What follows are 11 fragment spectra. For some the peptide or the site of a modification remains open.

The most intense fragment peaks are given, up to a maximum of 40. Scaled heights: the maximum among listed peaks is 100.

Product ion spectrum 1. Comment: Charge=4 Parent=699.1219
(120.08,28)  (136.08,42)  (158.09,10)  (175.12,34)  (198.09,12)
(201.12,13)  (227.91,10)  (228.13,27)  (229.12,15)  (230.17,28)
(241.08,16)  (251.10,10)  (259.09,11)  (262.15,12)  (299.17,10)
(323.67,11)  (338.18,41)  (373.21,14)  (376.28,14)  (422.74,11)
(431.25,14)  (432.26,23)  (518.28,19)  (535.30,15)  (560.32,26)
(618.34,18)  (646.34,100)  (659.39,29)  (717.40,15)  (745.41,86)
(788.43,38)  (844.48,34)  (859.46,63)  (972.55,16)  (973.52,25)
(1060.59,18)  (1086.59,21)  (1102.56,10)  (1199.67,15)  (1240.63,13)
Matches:
#1 [+229.1629]-SNSQVVEEQSYLLNIAEVQAVSR picked at isotope +1: 99%
Elemental formula: C117[13C]4H199N32[15N]O42
Theoretical neutral mass: 2791.4555 Da
Intensity explained: 79%
Bond coverage: 17 of 22
Protein: E3 ubiquitin-protein ligase TRIM32 (TRIM32, Q13049)
Fragment matches:
(120.08,28)(n/a)  (136.08,42)(imm Y)  (158.09,10)(y1-NH3)  (175.12,34)(y1)  (198.09,12)(n/a)
(201.12,13)(VE-CO internal)  (227.91,10)(n/a)  (228.13,27)(QV internal)  (229.12,15)(VE internal)  (230.17,28)(tag ion)
(241.08,16)(EE-H2O internal)  (251.10,10)(SY internal)  (259.09,11)(EE internal)  (262.15,12)(y2)  (299.17,10)(NIA internal)
(323.67,11)(n/a)  (338.18,41)(n/a)  (373.21,14)(n/a)  (376.28,14)(n/a)  (422.74,11)(n/a)
(431.25,14)(b2)  (432.26,23)(y4)  (518.28,19)(b3)  (535.30,15)(n/a)  (560.32,26)(y5)
(618.34,18)(a4)  (646.34,100)(b4)  (659.39,29)(y6)  (717.40,15)(n/a)  (745.41,86)(b5)
(788.43,38)(y7)  (844.48,34)(b6)  (859.46,63)(y8)  (972.55,16)(y9)  (973.52,25)(b7)
(1060.59,18)(n/a)  (1086.59,21)(y10)  (1102.56,10)(b8)  (1199.67,15)(y11)  (1240.63,13)(n/a)

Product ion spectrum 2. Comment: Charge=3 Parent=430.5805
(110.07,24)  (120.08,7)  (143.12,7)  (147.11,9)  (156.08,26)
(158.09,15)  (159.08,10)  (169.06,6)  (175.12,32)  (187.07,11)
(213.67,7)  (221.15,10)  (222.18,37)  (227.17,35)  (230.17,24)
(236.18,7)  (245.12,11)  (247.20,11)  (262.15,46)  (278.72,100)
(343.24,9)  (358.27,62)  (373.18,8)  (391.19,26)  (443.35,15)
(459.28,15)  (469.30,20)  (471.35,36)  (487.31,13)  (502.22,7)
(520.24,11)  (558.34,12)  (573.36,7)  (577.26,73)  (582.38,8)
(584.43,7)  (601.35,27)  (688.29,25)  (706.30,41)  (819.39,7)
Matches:
#1 [+229.1629]-KLLEGEESR: 60%
#2 K[+229.1629]LLEGEESR: 40%
The site of the modification is ambiguous.
Fragment matches (top candidate):
(110.07,24)(n/a)  (120.08,7)(n/a)  (143.12,7)(n/a)  (147.11,9)(n/a)  (156.08,26)(n/a)
(158.09,15)(y1-NH3)  (159.08,10)(EG-CO internal)  (169.06,6)(EG-H2O internal)  (175.12,32)(y1)  (187.07,11)(EG internal)
(213.67,7)(n/a)  (221.15,10)(n/a)  (222.18,37)(n/a)  (227.17,35)(b2-H2O(2+))  (230.17,24)(tag ion)
(236.18,7)(b2(2+))  (245.12,11)(y2-NH3)  (247.20,11)(n/a)  (262.15,46)(y2)  (278.72,100)(n/a)
(343.24,9)(n/a)  (358.27,62)(b1)  (373.18,8)(y3-H2O)  (391.19,26)(y3)  (443.35,15)(a2)
(459.28,15)(n/a)  (469.30,20)(n/a)  (471.35,36)(b2)  (487.31,13)(n/a)  (502.22,7)(y4-H2O)
(520.24,11)(y4)  (558.34,12)(n/a)  (573.36,7)(n/a)  (577.26,73)(y5)  (582.38,8)(n/a)
(584.43,7)(b3)  (601.35,27)(n/a)  (688.29,25)(y6-H2O)  (706.30,41)(y6)  (819.39,7)(y7)

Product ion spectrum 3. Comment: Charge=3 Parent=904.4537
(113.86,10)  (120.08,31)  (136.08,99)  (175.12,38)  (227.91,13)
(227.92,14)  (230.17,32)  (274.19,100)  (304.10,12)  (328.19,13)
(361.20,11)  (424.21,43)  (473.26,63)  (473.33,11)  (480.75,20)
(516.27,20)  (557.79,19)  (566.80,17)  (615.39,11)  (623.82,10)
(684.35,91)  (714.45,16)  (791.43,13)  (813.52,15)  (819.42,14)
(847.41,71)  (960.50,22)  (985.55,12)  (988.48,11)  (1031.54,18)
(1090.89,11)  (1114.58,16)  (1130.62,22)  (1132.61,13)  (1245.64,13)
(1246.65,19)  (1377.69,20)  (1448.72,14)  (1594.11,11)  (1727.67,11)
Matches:
#1 [+229.1629]-QDPNYLATMAMDGMEVVILDVR picked at isotope +1: 99%
Elemental formula: C114[13C]4H193N28[15N]O37S3
Theoretical neutral mass: 2709.3379 Da
Intensity explained: 67%
Bond coverage: 12 of 21
Protein: DDB1- and CUL4-associated factor 7 (DCAF7, P61962)
Fragment matches:
(113.86,10)(n/a)  (120.08,31)(n/a)  (136.08,99)(imm Y)  (175.12,38)(y1)  (227.91,13)(n/a)
(227.92,14)(n/a)  (230.17,32)(tag ion)  (274.19,100)(y2)  (304.10,12)(MDG internal)  (328.19,13)(EVV internal)
(361.20,11)(n/a)  (424.21,43)(n/a)  (473.26,63)(b2)  (473.33,11)(n/a)  (480.75,20)(n/a)
(516.27,20)(n/a)  (557.79,19)(n/a)  (566.80,17)(n/a)  (615.39,11)(y5)  (623.82,10)(n/a)
(684.35,91)(b4)  (714.45,16)(y6)  (791.43,13)(n/a)  (813.52,15)(y7)  (819.42,14)(a5)
(847.41,71)(b5)  (960.50,22)(b6)  (985.55,12)(n/a)  (988.48,11)(n/a)  (1031.54,18)(b7)
(1090.89,11)(n/a)  (1114.58,16)(b8-H2O)  (1130.62,22)(y10)  (1132.61,13)(n/a)  (1245.64,13)(y11)
(1246.65,19)(y11+i)  (1377.69,20)(n/a)  (1448.72,14)(n/a)  (1594.11,11)(n/a)  (1727.67,11)(n/a)

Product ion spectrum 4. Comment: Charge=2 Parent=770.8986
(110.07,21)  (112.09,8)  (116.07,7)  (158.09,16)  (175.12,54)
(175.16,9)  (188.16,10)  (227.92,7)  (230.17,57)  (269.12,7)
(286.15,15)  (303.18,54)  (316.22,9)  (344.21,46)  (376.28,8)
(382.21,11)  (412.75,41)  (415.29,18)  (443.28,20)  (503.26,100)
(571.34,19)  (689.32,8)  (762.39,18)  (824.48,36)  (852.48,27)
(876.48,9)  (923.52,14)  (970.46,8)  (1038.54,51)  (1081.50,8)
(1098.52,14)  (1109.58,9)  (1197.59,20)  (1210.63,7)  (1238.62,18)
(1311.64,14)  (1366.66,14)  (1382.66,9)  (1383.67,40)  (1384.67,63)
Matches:
#1 [+229.1629]-NVQD[-18.0106]AIADAEQR: 85%
Elemental formula: C61[13C]4H106N19[15N]O23
Theoretical neutral mass: 1539.7844 Da
Mass error: -1.2 ppm
Intensity explained: 71%
Bond coverage: 9 of 11
Protein: Keratin, type II cytoskeletal 2 epidermal (KRT2, P35908)
Fragment matches:
(110.07,21)(n/a)  (112.09,8)(imm R-NH3)  (116.07,7)(n/a)  (158.09,16)(y1-NH3)  (175.12,54)(y1)
(175.16,9)(n/a)  (188.16,10)(n/a)  (227.92,7)(n/a)  (230.17,57)(tag ion)  (269.12,7)(n/a)
(286.15,15)(y2-NH3)  (303.18,54)(y2)  (316.22,9)(a1)  (344.21,46)(b1)  (376.28,8)(n/a)
(382.21,11)(n/a)  (412.75,41)(n/a)  (415.29,18)(a2)  (443.28,20)(b2)  (503.26,100)(y4)
(571.34,19)(b3)  (689.32,8)(y6)  (762.39,18)(parent-NH3(2+))  (824.48,36)(a6)  (852.48,27)(b6)
(876.48,9)(n/a)  (923.52,14)(b7)  (970.46,8)(y9)  (1038.54,51)(b8)  (1081.50,8)(y10-NH3)
(1098.52,14)(y10)  (1109.58,9)(b9)  (1197.59,20)(y11)  (1210.63,7)(a10)  (1238.62,18)(b10)
(1311.64,14)(n/a)  (1366.66,14)(n/a)  (1382.66,9)(n/a)  (1383.67,40)(n/a)  (1384.67,63)(n/a)

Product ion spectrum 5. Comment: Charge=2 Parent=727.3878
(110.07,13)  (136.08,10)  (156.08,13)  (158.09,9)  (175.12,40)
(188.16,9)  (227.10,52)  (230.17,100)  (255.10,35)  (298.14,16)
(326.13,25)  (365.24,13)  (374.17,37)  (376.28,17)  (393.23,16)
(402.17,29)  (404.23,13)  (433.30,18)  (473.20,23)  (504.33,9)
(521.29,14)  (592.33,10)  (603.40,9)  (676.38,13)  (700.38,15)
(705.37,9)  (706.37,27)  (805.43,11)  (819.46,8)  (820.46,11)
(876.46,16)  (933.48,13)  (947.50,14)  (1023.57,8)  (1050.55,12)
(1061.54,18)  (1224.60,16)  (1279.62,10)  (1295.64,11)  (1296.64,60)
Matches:
#1 [+229.1629]-YQANITETQR picked at isotope +1: 99%
Elemental formula: C59[13C]4H102N17[15N]O21
Theoretical neutral mass: 1451.7571 Da
Intensity explained: 34%
Bond coverage: 7 of 9
Protein: Fanconi anemia group E protein (FANCE, Q9HB96)
Fragment matches:
(110.07,13)(n/a)  (136.08,10)(imm Y)  (156.08,13)(n/a)  (158.09,9)(y1-NH3)  (175.12,40)(y1)
(188.16,9)(n/a)  (227.10,52)(n/a)  (230.17,100)(tag ion)  (255.10,35)(n/a)  (298.14,16)(n/a)
(326.13,25)(n/a)  (365.24,13)(a1)  (374.17,37)(n/a)  (376.28,17)(n/a)  (393.23,16)(b1)
(402.17,29)(n/a)  (404.23,13)(y3)  (433.30,18)(n/a)  (473.20,23)(n/a)  (504.33,9)(n/a)
(521.29,14)(b2)  (592.33,10)(b3)  (603.40,9)(n/a)  (676.38,13)(n/a)  (700.38,15)(n/a)
(705.37,9)(n/a)  (706.37,27)(b4)  (805.43,11)(n/a)  (819.46,8)(b5)  (820.46,11)(b5+i)
(876.46,16)(n/a)  (933.48,13)(n/a)  (947.50,14)(n/a)  (1023.57,8)(n/a)  (1050.55,12)(n/a)
(1061.54,18)(n/a)  (1224.60,16)(n/a)  (1279.62,10)(n/a)  (1295.64,11)(n/a)  (1296.64,60)(n/a)

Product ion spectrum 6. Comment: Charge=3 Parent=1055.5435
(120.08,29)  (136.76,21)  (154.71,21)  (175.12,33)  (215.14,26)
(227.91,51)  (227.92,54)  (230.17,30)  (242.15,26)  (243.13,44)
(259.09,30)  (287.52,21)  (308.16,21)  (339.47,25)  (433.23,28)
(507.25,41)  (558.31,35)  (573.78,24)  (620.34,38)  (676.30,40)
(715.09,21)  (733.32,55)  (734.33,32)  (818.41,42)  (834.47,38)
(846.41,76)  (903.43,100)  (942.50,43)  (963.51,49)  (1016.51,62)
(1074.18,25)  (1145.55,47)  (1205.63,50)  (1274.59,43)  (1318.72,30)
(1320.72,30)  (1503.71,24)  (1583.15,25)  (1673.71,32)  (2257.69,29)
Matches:
#1 [+229.1629]-SEDDGIGIEELDTLQLELETLLSSASR picked at isotope +2: 99%
Elemental formula: C131[13C]4H225N32[15N]O53
Theoretical neutral mass: 3161.6030 Da
Intensity explained: 60%
Bond coverage: 14 of 26
Protein: Transcriptional adapter 3 (TADA3, O75528)
Fragment matches:
(120.08,29)(n/a)  (136.76,21)(n/a)  (154.71,21)(n/a)  (175.12,33)(y1)  (215.14,26)(TL internal)
(227.91,51)(n/a)  (227.92,54)(n/a)  (230.17,30)(tag ion)  (242.15,26)(LQ internal)  (243.13,44)(IE internal)
(259.09,30)(EE internal)  (287.52,21)(n/a)  (308.16,21)(n/a)  (339.47,25)(n/a)  (433.23,28)(n/a)
(507.25,41)(y5)  (558.31,35)(n/a)  (573.78,24)(n/a)  (620.34,38)(y6)  (676.30,40)(b4)
(715.09,21)(n/a)  (733.32,55)(b5)  (734.33,32)(n/a)  (818.41,42)(a6)  (834.47,38)(y8)
(846.41,76)(b6)  (903.43,100)(b7)  (942.50,43)(n/a)  (963.51,49)(y9)  (1016.51,62)(b8)
(1074.18,25)(n/a)  (1145.55,47)(b9)  (1205.63,50)(y11)  (1274.59,43)(b10)  (1318.72,30)(y12)
(1320.72,30)(n/a)  (1503.71,24)(n/a)  (1583.15,25)(n/a)  (1673.71,32)(n/a)  (2257.69,29)(n/a)

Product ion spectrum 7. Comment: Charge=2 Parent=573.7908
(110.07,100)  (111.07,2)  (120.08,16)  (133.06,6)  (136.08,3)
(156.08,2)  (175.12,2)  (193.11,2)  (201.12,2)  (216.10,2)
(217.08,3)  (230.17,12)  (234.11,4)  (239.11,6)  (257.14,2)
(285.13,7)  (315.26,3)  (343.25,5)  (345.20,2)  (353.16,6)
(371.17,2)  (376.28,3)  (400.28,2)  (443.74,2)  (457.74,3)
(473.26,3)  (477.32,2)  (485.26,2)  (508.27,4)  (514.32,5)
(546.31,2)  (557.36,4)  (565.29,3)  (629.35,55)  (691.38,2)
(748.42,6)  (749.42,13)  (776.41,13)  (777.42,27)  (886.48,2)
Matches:
#1 [+229.1629]-LGNDFHTN: 99%
Elemental formula: C47[13C]4H76N13[15N]O16
Theoretical neutral mass: 1145.5668 Da
Mass error: +0.2 ppm
Intensity explained: 75%
Bond coverage: 7 of 7
Protein: Small ribosomal subunit protein eS17 (RPS17, P08708)
Fragment matches:
(110.07,100)(imm H)  (111.07,2)(n/a)  (120.08,16)(imm F)  (133.06,6)(y1)  (136.08,3)(n/a)
(156.08,2)(n/a)  (175.12,2)(n/a)  (193.11,2)(n/a)  (201.12,2)(n/a)  (216.10,2)(y2-H2O)
(217.08,3)(y2-NH3)  (230.17,12)(tag ion)  (234.11,4)(y2)  (239.11,6)(HT internal)  (257.14,2)(FH-CO internal)
(285.13,7)(FH internal)  (315.26,3)(a1)  (343.25,5)(b1)  (345.20,2)(n/a)  (353.16,6)(y3-H2O)
(371.17,2)(y3)  (376.28,3)(n/a)  (400.28,2)(b2)  (443.74,2)(n/a)  (457.74,3)(n/a)
(473.26,3)(n/a)  (477.32,2)(n/a)  (485.26,2)(n/a)  (508.27,4)(n/a)  (514.32,5)(b3)
(546.31,2)(n/a)  (557.36,4)(n/a)  (565.29,3)(n/a)  (629.35,55)(b4)  (691.38,2)(n/a)
(748.42,6)(a5)  (749.42,13)(n/a)  (776.41,13)(b5)  (777.42,27)(n/a)  (886.48,2)(n/a)

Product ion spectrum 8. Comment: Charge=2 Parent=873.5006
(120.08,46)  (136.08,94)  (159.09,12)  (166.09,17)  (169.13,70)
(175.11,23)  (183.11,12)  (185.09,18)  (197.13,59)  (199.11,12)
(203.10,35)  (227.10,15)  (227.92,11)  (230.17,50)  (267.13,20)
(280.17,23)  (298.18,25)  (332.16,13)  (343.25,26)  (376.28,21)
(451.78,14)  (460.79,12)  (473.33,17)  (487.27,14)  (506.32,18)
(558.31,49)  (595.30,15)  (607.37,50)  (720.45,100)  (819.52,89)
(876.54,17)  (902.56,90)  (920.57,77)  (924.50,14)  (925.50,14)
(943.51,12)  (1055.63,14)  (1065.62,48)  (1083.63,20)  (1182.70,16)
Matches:
#1 [+229.1629]-LYTLVTYVPVTTF: 99%
Elemental formula: C83[13C]4H133N14[15N]O22
Theoretical neutral mass: 1744.9854 Da
Mass error: +0.7 ppm
Intensity explained: 79%
Bond coverage: 10 of 12
Protein: Large ribosomal subunit protein eL31 (RPL31, P62899)
Fragment matches:
(120.08,46)(imm F)  (136.08,94)(imm Y)  (159.09,12)(n/a)  (166.09,17)(y1)  (169.13,70)(VP-CO internal)
(175.11,23)(TT-CO internal)  (183.11,12)(n/a)  (185.09,18)(TT-H2O internal)  (197.13,59)(VP internal)  (199.11,12)(n/a)
(203.10,35)(TT internal)  (227.10,15)(n/a)  (227.92,11)(n/a)  (230.17,50)(tag ion)  (267.13,20)(y2)
(280.17,23)(PVT-H2O internal)  (298.18,25)(PVT internal)  (332.16,13)(n/a)  (343.25,26)(b1)  (376.28,21)(n/a)
(451.78,14)(n/a)  (460.79,12)(n/a)  (473.33,17)(n/a)  (487.27,14)(n/a)  (506.32,18)(b2)
(558.31,49)(n/a)  (595.30,15)(n/a)  (607.37,50)(b3)  (720.45,100)(b4)  (819.52,89)(b5)
(876.54,17)(n/a)  (902.56,90)(b6-H2O)  (920.57,77)(b6)  (924.50,14)(n/a)  (925.50,14)(n/a)
(943.51,12)(n/a)  (1055.63,14)(a7)  (1065.62,48)(b7-H2O)  (1083.63,20)(b7)  (1182.70,16)(b8)

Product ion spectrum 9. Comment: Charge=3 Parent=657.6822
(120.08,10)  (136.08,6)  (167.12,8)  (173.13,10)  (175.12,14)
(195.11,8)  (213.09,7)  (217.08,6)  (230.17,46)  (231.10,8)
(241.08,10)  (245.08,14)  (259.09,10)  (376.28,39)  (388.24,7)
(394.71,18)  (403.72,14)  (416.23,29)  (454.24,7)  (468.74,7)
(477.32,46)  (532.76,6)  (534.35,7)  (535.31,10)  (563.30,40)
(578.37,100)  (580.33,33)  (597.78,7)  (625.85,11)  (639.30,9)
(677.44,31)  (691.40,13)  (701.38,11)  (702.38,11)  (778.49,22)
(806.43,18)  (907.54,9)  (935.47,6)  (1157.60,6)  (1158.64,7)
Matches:
#1 GEFK[+229.1629]DEEETVTTK[+229.1629]: 99%
Elemental formula: C80[13C]8H141N17[15N]2O31
Theoretical neutral mass: 1970.0250 Da
Mass error: -0.1 ppm
Intensity explained: 64%
Bond coverage: 9 of 12
Protein: Clathrin interactor 1 (CLINT1, Q14677)
Fragment matches:
(120.08,10)(imm F)  (136.08,6)(n/a)  (167.12,8)(n/a)  (173.13,10)(n/a)  (175.12,14)(n/a)
(195.11,8)(n/a)  (213.09,7)(ET-H2O internal)  (217.08,6)(DE-CO internal)  (230.17,46)(tag ion)  (231.10,8)(ET internal)
(241.08,10)(EE-H2O internal)  (245.08,14)(DE internal)  (259.09,10)(EE internal)  (376.28,39)(y1)  (388.24,7)(n/a)
(394.71,18)(b5-H2O(2+))  (403.72,14)(b5(2+))  (416.23,29)(n/a)  (454.24,7)(n/a)  (468.74,7)(n/a)
(477.32,46)(y2)  (532.76,6)(b7(2+))  (534.35,7)(n/a)  (535.31,10)(n/a)  (563.30,40)(n/a)
(578.37,100)(y3)  (580.33,33)(n/a)  (597.78,7)(n/a)  (625.85,11)(n/a)  (639.30,9)(n/a)
(677.44,31)(y4)  (691.40,13)(b4)  (701.38,11)(n/a)  (702.38,11)(n/a)  (778.49,22)(y5)
(806.43,18)(b5)  (907.54,9)(y6)  (935.47,6)(b6)  (1157.60,6)(n/a)  (1158.64,7)(n/a)

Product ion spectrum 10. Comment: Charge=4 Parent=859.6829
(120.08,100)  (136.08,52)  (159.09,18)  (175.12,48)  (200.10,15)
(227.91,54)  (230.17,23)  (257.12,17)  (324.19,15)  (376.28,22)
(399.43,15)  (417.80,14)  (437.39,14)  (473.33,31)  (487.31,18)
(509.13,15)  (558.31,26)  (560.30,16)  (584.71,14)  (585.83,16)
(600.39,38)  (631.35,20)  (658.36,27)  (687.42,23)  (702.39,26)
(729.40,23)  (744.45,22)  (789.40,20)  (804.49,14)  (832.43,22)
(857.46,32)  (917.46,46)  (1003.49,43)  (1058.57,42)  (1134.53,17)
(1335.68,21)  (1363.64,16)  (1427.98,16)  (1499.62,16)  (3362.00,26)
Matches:
#1 [+229.1629]-GLSISGEGGAFEQQAAGAVLDLMGDEAQNLTR picked at isotope +1: 90%
Elemental formula: C142[13C]4H237N40[15N]O52S
Theoretical neutral mass: 3433.6987 Da
Intensity explained: 41%
Bond coverage: 10 of 31
Protein: ATP-dependent RNA helicase DDX54 (DDX54, Q8TDD1)
Fragment matches:
(120.08,100)(imm F)  (136.08,52)(n/a)  (159.09,18)(n/a)  (175.12,48)(y1)  (200.10,15)(AAG internal)
(227.91,54)(n/a)  (230.17,23)(tag ion)  (257.12,17)(n/a)  (324.19,15)(n/a)  (376.28,22)(n/a)
(399.43,15)(n/a)  (417.80,14)(n/a)  (437.39,14)(n/a)  (473.33,31)(n/a)  (487.31,18)(b3)
(509.13,15)(n/a)  (558.31,26)(n/a)  (560.30,16)(n/a)  (584.71,14)(n/a)  (585.83,16)(n/a)
(600.39,38)(b4)  (631.35,20)(y5)  (658.36,27)(n/a)  (687.42,23)(b5)  (702.39,26)(y6)
(729.40,23)(n/a)  (744.45,22)(b6)  (789.40,20)(n/a)  (804.49,14)(n/a)  (832.43,22)(n/a)
(857.46,32)(n/a)  (917.46,46)(n/a)  (1003.49,43)(y9)  (1058.57,42)(b10)  (1134.53,17)(y10)
(1335.68,21)(n/a)  (1363.64,16)(n/a)  (1427.98,16)(n/a)  (1499.62,16)(n/a)  (3362.00,26)(n/a)

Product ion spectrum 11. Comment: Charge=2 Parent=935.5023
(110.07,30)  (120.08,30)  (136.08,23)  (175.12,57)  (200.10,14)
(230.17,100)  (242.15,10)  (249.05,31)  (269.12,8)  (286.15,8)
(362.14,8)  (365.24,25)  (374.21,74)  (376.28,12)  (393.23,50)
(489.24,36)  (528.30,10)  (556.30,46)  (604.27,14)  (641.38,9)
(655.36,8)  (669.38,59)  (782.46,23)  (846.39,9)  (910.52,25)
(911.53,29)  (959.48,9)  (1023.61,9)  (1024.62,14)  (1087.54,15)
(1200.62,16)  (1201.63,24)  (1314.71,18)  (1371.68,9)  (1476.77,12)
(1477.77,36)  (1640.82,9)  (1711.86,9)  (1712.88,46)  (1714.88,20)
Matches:
#1 [+229.1629]-YYLIQLLEDDAQR picked at isotope +1: 99%
Elemental formula: C82[13C]4H134N19[15N]O26
Theoretical neutral mass: 1867.9883 Da
Intensity explained: 76%
Bond coverage: 10 of 12
Protein: Poly [ADP-ribose] polymerase 2 (PARP2, Q9UGN5)
Fragment matches:
(110.07,30)(n/a)  (120.08,30)(n/a)  (136.08,23)(imm Y)  (175.12,57)(y1)  (200.10,14)(AQ internal)
(230.17,100)(tag ion)  (242.15,10)(IQ internal)  (249.05,31)(n/a)  (269.12,8)(n/a)  (286.15,8)(y2-NH3)
(362.14,8)(n/a)  (365.24,25)(a1)  (374.21,74)(y3)  (376.28,12)(n/a)  (393.23,50)(b1)
(489.24,36)(y4)  (528.30,10)(a2)  (556.30,46)(b2)  (604.27,14)(y5)  (641.38,9)(a3)
(655.36,8)(n/a)  (669.38,59)(b3)  (782.46,23)(b4)  (846.39,9)(y7)  (910.52,25)(b5)
(911.53,29)(b5+i)  (959.48,9)(y8)  (1023.61,9)(b6)  (1024.62,14)(b6+i)  (1087.54,15)(y9)
(1200.62,16)(y10)  (1201.63,24)(y10+i)  (1314.71,18)(n/a)  (1371.68,9)(n/a)  (1476.77,12)(y12)
(1477.77,36)(b10-H2O)  (1640.82,9)(n/a)  (1711.86,9)(n/a)  (1712.88,46)(n/a)  (1714.88,20)(n/a)

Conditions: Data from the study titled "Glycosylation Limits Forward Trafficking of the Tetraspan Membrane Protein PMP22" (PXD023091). The analysed material came from Homo sapiens. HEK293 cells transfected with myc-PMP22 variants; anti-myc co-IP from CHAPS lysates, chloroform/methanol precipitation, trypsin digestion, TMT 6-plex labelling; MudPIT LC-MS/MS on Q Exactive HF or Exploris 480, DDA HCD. Sample details: strain: HEK293; material: cell lysate; treatment: anti-myc co-immunoprecipitation (PMP22 bait); extract: anti-myc immunoprecipitate; method: TMT 6-plex, MudPIT LC-MS/MS. Protein digestion was performed with trypsin. These are HCD spectra.